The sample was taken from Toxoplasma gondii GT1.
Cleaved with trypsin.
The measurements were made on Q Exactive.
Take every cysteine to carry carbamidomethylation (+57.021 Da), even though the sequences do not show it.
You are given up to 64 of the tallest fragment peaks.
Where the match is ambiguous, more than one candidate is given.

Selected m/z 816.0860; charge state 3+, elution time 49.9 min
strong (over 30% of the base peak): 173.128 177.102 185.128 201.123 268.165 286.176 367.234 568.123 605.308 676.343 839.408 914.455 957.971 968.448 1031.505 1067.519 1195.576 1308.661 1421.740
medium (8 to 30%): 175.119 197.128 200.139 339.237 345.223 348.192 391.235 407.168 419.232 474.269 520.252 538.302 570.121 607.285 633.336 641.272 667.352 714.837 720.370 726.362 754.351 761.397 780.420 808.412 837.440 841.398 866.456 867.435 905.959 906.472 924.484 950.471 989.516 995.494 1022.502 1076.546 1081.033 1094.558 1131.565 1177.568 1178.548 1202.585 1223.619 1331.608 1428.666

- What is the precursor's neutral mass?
  In daltons, 2445.236, from (m/z − 1.00728) × 3.

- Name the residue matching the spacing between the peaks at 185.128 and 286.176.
  A difference of 101.048 is observed; it matches threonine (T), residue mass 101.048.

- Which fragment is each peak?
  175.12 is y1 +R; 345.22 is y3 +AV; 474.27 is y4 +E; 605.31 is y5 +M; 676.34 is y6 +A; 839.41 is y7 +Y; 968.45 is y8 +E; 1067.52 is y9 +V; 1195.58 is y10 +Q; 1308.66 is y11 +L; 1421.74 is y12 +L; 808.41 is y14^2 +GH; 914.46 is y16^2 +PD; 957.97 is y17^2 +S; 1031.51 is y18^2 +F; 1081.03 is y19^2 +V; 1131.57 is y20^2 +T; 185.13 is b2 +AI; 286.18 is b3 +T; 1177.57 is y10-18; 1178.55 is y10-17; 1022.50 is y18-18^2; 268.17 is b3-18; 367.23 is b4-18; 1223.62 is prec^2; 173.13 is TV-28 internal; 201.12 is TV internal; 348.19 is TVF internal; 407.17 is PDGH internal; 520.25 is PDGHL internal; 633.34 is PDGHLL internal

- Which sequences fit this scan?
  AITVFSPDGHLLQVEYAMEAVR
Estimated confidence: 0.99

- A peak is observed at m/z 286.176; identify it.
  The ion at m/z 286.176 is b3, corresponding to the first 3 residues (AIT), charge 1+.

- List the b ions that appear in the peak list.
  b2 and b3.